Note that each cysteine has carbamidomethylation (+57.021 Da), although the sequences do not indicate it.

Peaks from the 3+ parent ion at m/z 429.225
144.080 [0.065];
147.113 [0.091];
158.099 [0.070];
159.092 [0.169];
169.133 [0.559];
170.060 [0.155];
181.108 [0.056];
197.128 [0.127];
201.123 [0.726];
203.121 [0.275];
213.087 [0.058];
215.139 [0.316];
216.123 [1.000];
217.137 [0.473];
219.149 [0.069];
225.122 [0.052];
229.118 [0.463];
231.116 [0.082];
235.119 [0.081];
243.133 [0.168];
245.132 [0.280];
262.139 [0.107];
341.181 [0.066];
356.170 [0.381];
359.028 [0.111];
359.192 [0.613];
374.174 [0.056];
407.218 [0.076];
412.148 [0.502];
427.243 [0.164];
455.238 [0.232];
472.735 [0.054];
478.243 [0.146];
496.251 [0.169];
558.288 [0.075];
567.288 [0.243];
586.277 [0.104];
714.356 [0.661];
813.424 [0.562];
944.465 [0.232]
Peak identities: 147.113 [y_1 +K], 262.139 [y_2 +D], 359.192 [y_3 +P], 496.251 [y_4 +H], 567.288 [y_5 +A], 714.356 [y_6 +F], 813.424 [y_7 +V], 407.218 [y_7^2], 944.465 [y_8 +M], 472.735 [y_8^2], 229.118 [b_2 +VE], 341.181 [y_3-H2O], 478.243 [y_4-H2O], 201.123 [a_2], 203.121 [int. MV-CO], 213.087 [int. PD], 215.139 [int. EL-CO], 217.137 [int. LM-CO], 225.122 [int. EL-H2O], 231.116 [int. MV], 235.119 [int. HP], 243.133 [int. EL], 245.132 [int. LM], 356.170 [int. FAH], 374.174 [int. ELM], 455.238 [int. VFAH]
Best candidate: VELMVFAHPDK [confident, 99%]
Modified residues: none; Elemental formula: C59H92N14O16S; Calculated monoisotopic mass: 1284.6536 Da; Explained intensity: 67%; Backbone bonds with an ion: 9 of 10; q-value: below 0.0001; Taxon: Bdellovibrio bacteriovorus; Neutral mass: 1284.653 Da; Stretches of unproven order: V1-E2

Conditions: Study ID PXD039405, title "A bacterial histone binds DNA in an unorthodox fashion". The sample: organism: Bdellovibrio bacteriovorus; material: cells; extract: whole cell extract; method: Q Exactive, HCD, 120 min gradient. Proteins were digested with trypsin. Fragmentation type: HCD.